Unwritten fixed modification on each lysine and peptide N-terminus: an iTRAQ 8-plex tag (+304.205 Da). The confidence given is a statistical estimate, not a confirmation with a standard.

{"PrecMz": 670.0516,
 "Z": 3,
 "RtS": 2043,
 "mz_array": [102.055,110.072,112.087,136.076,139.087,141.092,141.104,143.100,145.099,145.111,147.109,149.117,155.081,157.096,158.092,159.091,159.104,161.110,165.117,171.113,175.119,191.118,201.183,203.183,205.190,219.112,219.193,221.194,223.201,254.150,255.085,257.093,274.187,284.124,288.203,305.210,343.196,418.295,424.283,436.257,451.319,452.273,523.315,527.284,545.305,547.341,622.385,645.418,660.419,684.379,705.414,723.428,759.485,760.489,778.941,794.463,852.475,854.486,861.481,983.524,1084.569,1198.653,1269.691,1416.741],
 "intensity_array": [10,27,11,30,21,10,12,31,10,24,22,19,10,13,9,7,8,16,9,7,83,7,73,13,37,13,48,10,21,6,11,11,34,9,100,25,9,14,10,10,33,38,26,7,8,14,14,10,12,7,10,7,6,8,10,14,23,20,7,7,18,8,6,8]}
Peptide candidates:
  FAVTALTEGLRQELR | firm, 99%
PTMs: only the fixed ones
Formula: C82[13C]7H150N25[15N]O26
Theoretical neutral mass: 2007.1420 Da
Precursor mass error: -4.5 ppm
Matched intensity: 41%
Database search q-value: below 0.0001
Stretches of unproven order: L6-E8, G9-R11, Q12-E13
Marked peaks:
ion	m/z
imm E	102.055
imm R-NH3	112.087
y1-NH3	158.092
y1	175.119
y2	288.203
intact tag	305.210
int AVTA	343.196
a1	424.283
y7²⁺	436.257
b1	452.273
b2	523.315
y4-H2O	527.284
y4	545.305
b3	622.385
y5-NH3	684.379
b4-H2O	705.414
b4	723.428
y14²⁺	778.941
b5	794.463
b13-NH3²⁺	852.475
y7-NH3	854.486
y8-NH3	983.524
y9-NH3	1084.569

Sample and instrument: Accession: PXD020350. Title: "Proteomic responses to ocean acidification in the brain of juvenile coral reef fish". This one is from Acanthochromis polyacanthus. The study examines how elevated CO2 (short-term, long-term developmental and inter-generational exposure) affects the brain proteome of 5-week-old juvenile spiny damselfish whose parents were either behaviourally sensitive or tolerant to elevated CO2. Pools of three brains per treatment and parental phenotype were labelled with iTRAQ 8-plex, giving two experiments (two family lines) each mixing four CO2 treatments for two parental phenotypes. Proteins were proteolysed with trypsin. What were the spectra measured on? Q Exactive HF.